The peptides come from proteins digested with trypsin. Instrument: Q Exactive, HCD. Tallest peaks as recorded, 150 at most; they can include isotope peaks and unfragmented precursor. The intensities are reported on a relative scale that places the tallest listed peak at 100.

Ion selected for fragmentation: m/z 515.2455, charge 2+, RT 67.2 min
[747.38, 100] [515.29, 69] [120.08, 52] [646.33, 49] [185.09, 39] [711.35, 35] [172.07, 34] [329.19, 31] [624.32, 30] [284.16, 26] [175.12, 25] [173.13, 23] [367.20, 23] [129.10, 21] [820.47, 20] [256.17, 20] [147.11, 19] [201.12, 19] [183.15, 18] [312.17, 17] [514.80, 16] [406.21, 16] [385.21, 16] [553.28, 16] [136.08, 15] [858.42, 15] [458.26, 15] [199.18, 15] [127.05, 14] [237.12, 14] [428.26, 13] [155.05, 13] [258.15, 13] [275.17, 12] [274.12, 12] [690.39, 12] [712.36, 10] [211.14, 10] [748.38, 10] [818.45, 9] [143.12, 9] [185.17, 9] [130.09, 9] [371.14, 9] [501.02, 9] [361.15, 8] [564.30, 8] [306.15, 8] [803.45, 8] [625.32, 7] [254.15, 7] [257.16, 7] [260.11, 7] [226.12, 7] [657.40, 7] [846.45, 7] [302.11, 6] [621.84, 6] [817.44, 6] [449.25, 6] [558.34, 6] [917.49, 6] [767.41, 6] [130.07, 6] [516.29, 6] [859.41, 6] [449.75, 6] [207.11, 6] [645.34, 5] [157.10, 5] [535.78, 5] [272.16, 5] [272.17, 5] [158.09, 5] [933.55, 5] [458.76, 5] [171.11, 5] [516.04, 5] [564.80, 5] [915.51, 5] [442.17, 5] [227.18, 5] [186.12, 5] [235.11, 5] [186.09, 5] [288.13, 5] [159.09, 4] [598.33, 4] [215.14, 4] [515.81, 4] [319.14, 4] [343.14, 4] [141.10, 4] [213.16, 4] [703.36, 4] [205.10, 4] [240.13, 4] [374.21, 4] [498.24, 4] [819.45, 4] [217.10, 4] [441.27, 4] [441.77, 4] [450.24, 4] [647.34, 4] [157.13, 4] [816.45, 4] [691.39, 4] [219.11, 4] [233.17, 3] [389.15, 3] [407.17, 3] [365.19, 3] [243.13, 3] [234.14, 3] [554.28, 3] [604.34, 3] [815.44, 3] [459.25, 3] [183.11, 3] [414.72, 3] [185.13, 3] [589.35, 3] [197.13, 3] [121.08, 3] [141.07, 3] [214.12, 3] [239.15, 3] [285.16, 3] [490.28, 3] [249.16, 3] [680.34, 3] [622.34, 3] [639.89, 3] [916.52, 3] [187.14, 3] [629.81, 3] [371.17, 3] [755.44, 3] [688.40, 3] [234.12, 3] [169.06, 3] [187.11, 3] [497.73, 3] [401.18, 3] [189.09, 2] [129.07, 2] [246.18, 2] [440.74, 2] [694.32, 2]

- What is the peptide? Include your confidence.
  GNFSAFMQK (99%)

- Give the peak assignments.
  120.08	immonium F
121.08	immonium F M+1
129.10	y1-H2O
130.09	y1-NH3
147.11	y1
155.05	b2-NH3
172.07	b2
257.16	y2-H2O
258.15	y2-NH3
275.17	y2
288.13	int FSA-H2O
302.11	b3-NH3
306.15	int FSA
319.14	b3
389.15	b4-NH3
406.21	y3
407.17	int FMQ
553.28	y4
554.28	y4 M+1
624.32	y5
625.32	y5 M+1
694.32	y6-NH3
711.35	y6
712.36	y6 M+1
858.42	y7